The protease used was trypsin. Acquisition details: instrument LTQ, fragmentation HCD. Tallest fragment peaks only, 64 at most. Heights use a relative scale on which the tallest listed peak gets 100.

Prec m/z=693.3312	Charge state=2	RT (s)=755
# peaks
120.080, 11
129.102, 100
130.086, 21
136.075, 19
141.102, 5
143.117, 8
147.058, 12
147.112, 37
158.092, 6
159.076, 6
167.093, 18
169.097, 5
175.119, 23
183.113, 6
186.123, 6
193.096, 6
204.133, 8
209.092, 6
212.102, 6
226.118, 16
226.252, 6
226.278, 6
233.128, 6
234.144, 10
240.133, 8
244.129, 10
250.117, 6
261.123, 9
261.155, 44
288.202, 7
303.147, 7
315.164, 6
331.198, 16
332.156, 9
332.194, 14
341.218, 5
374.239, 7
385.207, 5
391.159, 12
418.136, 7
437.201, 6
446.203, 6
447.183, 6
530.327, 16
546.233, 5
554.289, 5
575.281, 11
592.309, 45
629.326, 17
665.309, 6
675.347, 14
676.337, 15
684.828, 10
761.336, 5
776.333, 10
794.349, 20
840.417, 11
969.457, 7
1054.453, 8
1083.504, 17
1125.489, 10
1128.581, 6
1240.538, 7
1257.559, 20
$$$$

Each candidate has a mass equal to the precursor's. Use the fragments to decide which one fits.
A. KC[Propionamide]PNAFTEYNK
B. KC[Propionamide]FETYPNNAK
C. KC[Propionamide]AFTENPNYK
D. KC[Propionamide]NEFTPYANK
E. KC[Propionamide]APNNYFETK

D, peptide KC[Propionamide]NEFTPYANK.

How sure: 0.90
Annotated peaks:
immonium F	120.080
y1-H2O	129.102
y1-NH3	130.086
immonium Y	136.075
y1	147.112
internal-PY-CO	233.128
y2-NH3	244.129
internal-PY	261.123
y2	261.155
b2	303.147
y3-NH3	315.164
y3	332.194
internal-NEF	391.159
internal-C[Propionamide]NE	418.136
b7-H2O 2+	437.201
b7 2+	446.203
b4	546.233
y5-NH3	575.281
y5	592.309
y6-H2O	675.347
y6-NH3	676.337
precursor-NH3 2+	684.828
b6-H2O	776.333
b6	794.349
y7	840.417
y8	969.457
b8	1054.453
y9	1083.504
b9	1125.489
y10-NH3	1240.538
y10	1257.559